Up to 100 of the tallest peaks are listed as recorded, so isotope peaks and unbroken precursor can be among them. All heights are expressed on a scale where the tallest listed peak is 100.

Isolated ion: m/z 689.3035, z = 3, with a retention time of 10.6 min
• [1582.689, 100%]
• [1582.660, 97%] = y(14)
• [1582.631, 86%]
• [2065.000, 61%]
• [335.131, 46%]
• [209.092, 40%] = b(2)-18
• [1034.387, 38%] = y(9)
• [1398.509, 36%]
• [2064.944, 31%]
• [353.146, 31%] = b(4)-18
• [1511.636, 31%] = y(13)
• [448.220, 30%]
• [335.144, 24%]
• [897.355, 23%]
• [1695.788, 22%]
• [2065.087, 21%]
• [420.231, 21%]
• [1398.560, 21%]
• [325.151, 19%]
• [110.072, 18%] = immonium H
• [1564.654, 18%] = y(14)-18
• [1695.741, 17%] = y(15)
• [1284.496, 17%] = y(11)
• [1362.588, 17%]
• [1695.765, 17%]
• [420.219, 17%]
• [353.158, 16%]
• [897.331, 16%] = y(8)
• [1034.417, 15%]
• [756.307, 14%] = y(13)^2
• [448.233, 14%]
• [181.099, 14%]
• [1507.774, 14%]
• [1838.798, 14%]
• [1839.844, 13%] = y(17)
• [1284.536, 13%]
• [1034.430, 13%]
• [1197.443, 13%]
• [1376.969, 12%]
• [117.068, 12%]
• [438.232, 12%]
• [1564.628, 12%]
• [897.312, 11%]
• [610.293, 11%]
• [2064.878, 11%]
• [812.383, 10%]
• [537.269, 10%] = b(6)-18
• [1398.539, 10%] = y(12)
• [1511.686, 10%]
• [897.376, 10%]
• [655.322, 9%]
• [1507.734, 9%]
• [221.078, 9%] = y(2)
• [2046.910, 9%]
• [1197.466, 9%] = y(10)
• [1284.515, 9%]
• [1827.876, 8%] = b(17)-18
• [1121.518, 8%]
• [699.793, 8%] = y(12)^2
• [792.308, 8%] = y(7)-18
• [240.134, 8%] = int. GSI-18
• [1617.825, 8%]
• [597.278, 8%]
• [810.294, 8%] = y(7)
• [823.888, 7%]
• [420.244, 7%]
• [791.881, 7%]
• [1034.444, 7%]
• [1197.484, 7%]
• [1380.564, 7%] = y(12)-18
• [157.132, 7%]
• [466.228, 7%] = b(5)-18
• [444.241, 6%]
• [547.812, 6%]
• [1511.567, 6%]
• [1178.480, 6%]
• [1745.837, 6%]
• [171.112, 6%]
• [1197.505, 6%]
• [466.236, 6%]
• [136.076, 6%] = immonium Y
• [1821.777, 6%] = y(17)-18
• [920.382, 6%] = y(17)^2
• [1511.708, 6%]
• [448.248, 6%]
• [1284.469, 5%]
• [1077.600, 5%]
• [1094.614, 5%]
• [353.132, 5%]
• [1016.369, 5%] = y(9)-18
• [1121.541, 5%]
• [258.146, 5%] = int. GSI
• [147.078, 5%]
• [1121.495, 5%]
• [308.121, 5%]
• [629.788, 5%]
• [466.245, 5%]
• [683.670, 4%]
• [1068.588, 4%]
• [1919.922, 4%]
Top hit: EPGSIALNSYHSRNCSESD
Match probability: 0.99
Modifications: none
Elemental formula: C83H128N26O34S
Calculated mass: 2064.8807 Da
Error: +3.9 ppm
Share of listed intensity explained: 31%
Backbone bonds with an ion: 11 of 18
Species: Homo sapiens
Precursor neutral mass: 2064.889 Da

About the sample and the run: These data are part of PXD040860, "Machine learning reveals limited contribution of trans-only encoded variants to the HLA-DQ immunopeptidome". The sample was sourced from Homo sapiens. Undigested sample; no protease applied. Tandem mass spectra were obtained on TripleTOF 5600.